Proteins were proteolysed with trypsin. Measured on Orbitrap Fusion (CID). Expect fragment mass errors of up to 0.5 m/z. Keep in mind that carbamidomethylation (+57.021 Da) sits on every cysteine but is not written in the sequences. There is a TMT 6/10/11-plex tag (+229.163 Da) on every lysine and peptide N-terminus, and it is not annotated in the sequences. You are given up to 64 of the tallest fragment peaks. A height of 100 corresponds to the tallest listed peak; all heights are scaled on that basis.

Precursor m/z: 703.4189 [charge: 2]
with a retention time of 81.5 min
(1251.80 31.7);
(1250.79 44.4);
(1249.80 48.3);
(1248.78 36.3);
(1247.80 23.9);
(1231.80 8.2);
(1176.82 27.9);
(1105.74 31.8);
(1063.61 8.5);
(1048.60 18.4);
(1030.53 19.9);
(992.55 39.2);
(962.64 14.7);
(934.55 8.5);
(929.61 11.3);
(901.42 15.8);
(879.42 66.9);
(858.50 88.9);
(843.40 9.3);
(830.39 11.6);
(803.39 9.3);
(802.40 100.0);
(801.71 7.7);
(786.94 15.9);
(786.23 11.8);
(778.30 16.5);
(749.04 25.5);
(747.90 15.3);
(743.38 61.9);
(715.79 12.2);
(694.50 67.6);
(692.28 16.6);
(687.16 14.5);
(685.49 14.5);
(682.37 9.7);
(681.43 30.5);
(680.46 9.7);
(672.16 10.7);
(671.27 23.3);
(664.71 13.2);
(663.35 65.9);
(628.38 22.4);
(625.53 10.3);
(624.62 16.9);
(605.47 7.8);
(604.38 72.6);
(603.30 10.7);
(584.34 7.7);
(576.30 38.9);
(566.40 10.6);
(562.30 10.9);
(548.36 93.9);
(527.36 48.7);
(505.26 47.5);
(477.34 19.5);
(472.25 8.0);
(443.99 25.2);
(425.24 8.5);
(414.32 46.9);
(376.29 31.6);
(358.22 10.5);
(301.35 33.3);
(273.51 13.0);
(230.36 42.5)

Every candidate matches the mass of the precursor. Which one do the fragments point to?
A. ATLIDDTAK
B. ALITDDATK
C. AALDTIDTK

Select B (ALITDDATK). b and y ions matched in the spectrum: 10 for A, 16 for B and 6 for C.

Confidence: secure
Matched peaks: 548.36 = y3, 858.50 = b6, 694.50 = p-H2O++, 879.42 = y6, 663.35 = y4, 743.38 = b5, 527.36 = b3, 414.32 = b2, 992.55 = y7, 301.35 = b1, 1105.74 = y8, 376.29 = y1, 628.38 = b4, 1030.53 = b8, 477.34 = y2, 778.30 = y5, 929.61 = b7, 358.22 = y1-H2O